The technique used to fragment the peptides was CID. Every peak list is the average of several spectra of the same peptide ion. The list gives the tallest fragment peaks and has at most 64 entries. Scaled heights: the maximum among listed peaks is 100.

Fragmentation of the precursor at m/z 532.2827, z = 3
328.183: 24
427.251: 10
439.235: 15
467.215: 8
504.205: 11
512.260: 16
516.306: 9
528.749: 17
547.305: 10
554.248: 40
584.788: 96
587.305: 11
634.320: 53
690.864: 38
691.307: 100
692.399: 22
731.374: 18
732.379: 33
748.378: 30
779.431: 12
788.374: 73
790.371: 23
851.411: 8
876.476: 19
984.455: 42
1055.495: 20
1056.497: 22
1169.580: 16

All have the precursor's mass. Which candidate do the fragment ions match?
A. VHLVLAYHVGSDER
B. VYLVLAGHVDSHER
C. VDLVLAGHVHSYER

Choose C, VDLVLAGHVHSYER. Match counts for b and y ions: 1 for A, 2 for B and 12 for C.

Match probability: 0.99
Ion assignments: b3 328.18; b4 427.25; y3 467.22; y4 554.25; y10++ 584.79; y11++ 634.32; y12++ 690.86; y5 691.31; y13++ 748.38; y6 790.37; y8 984.46; y9 1055.50; y9 M+1 1056.50